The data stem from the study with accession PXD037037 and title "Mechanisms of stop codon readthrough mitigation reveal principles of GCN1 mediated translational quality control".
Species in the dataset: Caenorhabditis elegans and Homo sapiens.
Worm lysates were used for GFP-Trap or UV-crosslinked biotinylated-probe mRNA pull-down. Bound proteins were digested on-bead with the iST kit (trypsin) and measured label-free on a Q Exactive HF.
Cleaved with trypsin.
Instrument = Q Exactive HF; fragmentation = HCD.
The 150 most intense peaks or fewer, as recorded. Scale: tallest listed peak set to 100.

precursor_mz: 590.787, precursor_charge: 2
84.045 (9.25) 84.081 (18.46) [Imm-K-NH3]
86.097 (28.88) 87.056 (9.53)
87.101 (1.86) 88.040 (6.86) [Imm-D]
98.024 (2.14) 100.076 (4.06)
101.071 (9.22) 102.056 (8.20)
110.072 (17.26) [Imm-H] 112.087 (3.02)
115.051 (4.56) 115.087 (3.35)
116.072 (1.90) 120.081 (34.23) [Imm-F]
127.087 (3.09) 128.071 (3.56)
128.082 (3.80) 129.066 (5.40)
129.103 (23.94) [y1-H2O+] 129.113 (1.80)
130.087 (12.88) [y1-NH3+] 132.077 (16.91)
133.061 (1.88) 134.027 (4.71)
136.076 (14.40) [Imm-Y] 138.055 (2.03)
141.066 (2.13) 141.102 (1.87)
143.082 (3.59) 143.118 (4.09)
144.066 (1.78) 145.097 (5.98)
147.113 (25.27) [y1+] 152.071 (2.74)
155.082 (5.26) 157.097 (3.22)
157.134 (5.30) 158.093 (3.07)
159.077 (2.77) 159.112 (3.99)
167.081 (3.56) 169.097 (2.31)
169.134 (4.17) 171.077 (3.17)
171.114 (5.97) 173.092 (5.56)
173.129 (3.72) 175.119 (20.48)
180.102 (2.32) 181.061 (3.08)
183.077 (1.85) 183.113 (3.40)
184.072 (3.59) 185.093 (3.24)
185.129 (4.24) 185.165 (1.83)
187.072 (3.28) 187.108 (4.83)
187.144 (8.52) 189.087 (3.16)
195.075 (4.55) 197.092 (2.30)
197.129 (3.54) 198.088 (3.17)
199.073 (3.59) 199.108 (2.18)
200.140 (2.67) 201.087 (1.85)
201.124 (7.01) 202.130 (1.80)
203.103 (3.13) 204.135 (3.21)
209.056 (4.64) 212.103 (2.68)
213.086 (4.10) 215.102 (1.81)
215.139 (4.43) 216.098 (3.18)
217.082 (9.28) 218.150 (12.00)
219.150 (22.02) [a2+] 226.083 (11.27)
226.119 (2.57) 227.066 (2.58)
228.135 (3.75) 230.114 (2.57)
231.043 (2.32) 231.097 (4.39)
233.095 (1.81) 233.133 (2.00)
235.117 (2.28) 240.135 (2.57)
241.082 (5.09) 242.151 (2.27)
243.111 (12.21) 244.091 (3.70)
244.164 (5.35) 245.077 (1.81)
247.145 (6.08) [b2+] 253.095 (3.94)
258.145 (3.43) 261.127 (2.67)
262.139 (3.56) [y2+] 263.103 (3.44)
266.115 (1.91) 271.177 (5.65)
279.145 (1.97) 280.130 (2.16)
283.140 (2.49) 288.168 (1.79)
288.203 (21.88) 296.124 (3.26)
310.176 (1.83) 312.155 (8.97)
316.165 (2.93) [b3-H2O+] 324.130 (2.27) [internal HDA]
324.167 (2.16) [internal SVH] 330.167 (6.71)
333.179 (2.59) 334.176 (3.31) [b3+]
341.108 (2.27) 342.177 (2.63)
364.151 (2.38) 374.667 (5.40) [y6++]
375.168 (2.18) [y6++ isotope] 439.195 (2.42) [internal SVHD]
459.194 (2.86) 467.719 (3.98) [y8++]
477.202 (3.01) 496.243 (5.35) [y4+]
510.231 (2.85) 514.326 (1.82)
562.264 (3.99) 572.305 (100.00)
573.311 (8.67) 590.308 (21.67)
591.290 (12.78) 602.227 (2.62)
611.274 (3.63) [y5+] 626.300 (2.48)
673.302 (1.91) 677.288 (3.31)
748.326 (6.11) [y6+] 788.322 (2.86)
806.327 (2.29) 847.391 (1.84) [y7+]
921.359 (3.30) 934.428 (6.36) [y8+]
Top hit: FVSVHDAYDK
Chance of being right: 0.99
Could also be: -
Modified residues: none
Explained intensity: 26%
Protein: Purine nucleoside phosphorylase (pnp-1, U4PSA1)
Precursor neutral mass: 1179.559 Da
Residues whose order the peaks leave open: F1-V2, A7-Y8